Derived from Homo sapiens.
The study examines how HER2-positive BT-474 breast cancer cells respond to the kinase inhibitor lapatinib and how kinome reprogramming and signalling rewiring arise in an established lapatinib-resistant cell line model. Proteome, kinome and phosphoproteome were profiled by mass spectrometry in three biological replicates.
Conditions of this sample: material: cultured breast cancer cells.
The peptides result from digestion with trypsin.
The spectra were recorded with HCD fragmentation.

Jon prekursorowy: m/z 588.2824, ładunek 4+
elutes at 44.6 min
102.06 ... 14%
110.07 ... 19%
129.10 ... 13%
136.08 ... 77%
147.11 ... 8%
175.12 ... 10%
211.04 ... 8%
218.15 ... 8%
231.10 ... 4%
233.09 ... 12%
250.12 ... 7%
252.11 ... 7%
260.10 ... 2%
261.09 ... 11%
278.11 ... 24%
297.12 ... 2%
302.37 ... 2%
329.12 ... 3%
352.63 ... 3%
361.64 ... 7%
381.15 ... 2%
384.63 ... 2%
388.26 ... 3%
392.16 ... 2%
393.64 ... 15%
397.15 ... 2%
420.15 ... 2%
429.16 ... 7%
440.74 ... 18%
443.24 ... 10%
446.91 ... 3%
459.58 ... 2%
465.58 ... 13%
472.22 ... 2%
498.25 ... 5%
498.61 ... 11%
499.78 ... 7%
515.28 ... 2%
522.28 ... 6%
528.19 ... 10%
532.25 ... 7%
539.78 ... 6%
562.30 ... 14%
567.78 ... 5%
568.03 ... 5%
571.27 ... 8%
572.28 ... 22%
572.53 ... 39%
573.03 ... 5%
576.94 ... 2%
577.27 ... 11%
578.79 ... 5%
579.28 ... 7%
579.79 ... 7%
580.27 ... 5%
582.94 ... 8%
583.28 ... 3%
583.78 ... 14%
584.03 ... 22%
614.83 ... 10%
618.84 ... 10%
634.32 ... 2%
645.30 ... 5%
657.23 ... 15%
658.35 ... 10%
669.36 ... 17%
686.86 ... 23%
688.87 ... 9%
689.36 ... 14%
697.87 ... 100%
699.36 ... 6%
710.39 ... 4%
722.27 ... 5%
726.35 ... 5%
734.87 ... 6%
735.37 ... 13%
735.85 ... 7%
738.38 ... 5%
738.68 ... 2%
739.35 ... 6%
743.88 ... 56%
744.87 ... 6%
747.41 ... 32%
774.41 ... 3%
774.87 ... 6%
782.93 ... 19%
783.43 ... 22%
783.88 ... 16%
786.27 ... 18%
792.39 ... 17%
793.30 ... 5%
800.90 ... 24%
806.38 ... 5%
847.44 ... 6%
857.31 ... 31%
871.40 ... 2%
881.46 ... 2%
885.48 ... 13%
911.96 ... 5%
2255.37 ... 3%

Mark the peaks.
- 175.12: y1 +R
- 440.74: y6++
- 498.25: y7++ +D
- 562.30: y8++ +K
- 618.84: y9++ +I
- 669.36: y10++ +T
- 697.87: y11++ +G
- 465.58: y11+++
- 747.41: y12++ +V
- 498.61: y12+++
- 782.93: y13++ +A
- 522.28: y13+++
- 847.44: y14++ +E
- 911.96: y15++ +E
- 252.11: b2 +HN
- 381.15: b3 +E
- 528.19: b4 +M[Oxidation]
- 657.23: b5 +E
- 329.12: b5++
- 786.27: b6 +E
- 393.64: b6++
- 857.31: b7 +A
- 429.16: b7++
- 443.24: y3-NH3
- 572.28: y4-NH3
- 688.87: y11-H2O++
- 689.36: y11-NH3++
- 774.41: y13-NH3++
- 722.27: b6-CH4SO
- 384.63: b6-H2O++
- 420.15: b7-H2O++
- 583.78: parent-H2O++++
- 584.03: parent-NH3++++
- 102.06: imm. E
- 110.07: imm. H
- 136.08: imm. Y
- 783.43: y13++ M+1

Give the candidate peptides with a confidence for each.
HNEM[Oxidation]EEAVGTIKDKYERER - 0.99

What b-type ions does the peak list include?
b2, b3, b4, b5, b6 and b7.

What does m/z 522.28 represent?
The peak at m/z 522.28 is the ion y13+++, which here means the last 13 residues (AVGTIKDKYERER), charge 3+.

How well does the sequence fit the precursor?
The calculated m/z comes out at 588.2828, for an error of -0.6 ppm.

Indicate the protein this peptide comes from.
Serine/threonine-protein kinase MRCK beta (CDC42BPB, Q9Y5S2), residues 748 to 766.